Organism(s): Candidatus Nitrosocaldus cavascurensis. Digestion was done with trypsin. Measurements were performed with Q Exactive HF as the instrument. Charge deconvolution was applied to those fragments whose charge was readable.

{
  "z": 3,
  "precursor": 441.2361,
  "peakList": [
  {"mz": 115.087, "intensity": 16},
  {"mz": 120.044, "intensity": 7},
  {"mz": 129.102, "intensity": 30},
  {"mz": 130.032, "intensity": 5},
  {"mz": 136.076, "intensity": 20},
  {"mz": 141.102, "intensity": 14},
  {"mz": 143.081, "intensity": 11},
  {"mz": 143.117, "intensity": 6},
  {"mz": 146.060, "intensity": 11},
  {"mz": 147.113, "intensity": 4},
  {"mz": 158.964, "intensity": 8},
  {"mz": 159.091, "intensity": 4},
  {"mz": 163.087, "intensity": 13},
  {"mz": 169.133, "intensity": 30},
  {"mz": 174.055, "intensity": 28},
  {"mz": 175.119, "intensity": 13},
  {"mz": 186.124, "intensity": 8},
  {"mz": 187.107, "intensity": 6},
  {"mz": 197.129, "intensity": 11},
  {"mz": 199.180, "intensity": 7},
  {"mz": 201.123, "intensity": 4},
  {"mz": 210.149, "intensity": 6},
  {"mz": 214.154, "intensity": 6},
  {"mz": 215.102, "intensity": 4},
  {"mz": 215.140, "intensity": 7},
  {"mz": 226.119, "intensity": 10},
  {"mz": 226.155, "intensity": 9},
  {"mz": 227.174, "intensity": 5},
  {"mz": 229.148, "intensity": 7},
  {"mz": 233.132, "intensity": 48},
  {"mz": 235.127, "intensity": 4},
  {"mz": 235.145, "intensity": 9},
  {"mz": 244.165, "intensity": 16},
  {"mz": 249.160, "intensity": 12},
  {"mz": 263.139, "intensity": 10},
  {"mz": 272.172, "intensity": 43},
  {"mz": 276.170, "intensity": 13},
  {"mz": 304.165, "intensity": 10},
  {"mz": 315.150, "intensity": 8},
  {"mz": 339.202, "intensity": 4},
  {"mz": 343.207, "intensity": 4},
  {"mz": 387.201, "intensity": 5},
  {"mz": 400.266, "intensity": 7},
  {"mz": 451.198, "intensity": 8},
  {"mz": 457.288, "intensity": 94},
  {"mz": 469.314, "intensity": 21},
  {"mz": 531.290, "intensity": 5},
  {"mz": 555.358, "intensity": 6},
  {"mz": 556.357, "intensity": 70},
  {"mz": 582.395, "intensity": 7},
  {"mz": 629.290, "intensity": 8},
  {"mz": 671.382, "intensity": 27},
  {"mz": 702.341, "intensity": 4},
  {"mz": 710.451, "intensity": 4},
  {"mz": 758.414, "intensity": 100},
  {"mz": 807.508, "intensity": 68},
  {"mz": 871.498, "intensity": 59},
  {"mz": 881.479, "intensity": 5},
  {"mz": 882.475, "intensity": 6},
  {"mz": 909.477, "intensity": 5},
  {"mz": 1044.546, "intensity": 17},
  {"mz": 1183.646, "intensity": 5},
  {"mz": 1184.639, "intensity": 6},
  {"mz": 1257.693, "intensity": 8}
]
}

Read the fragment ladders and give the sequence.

The precursor appears at m/z 441.2361 with charge 3+; its neutral mass is 1320.686 Da.

y ions in order from the C-terminus, measured from water plus a proton (19.018):
y1 175.119: +156.101 = R
y2 272.172: +97.053 = P
y3 400.266: +128.094 = K
y4 457.288: +57.022 = G
y5 556.357: +99.069 = V
y6 671.382: +115.025 = D
y7 758.414: +87.032 = S
y8 871.498: +113.084 = L/I
From the final y ion to the whole peptide (MH+): 450.20 = an open gap

Together the steps give <gap 450.20>LSDVGKPR, with each open stretch written as its mass. L = Leu or Ile.

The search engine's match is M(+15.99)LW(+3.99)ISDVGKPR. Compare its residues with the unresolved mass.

The gap of 450.20 is M(+15.99)LW(+3.99), calculated 450.194.
Calculated mass 1320.686 Da; observed 1320.686 Da.

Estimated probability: 90%
Fragment assignments: y1 at 175.119, y2 at 272.172, y3 at 400.266, y4 at 457.288, y4^2 at 229.148, y5 at 556.357, y6 at 671.382, y7 at 758.414, y8 at 871.498, y9^2 at 531.290, b3 at 451.198, y9-NH3 at 1044.546, b2-CH4SO at 197.129, b3-CH4SO at 387.201, b6-CH4SO at 702.341, a2 at 233.132, int. GK at 186.124, int. DV-CO at 187.107, int. IS at 201.123, int. DV at 215.102, int. KP at 226.155, int. LW(+3.99)-CO at 276.170, int. LW(+3.99) at 304.165, immonium W at 159.091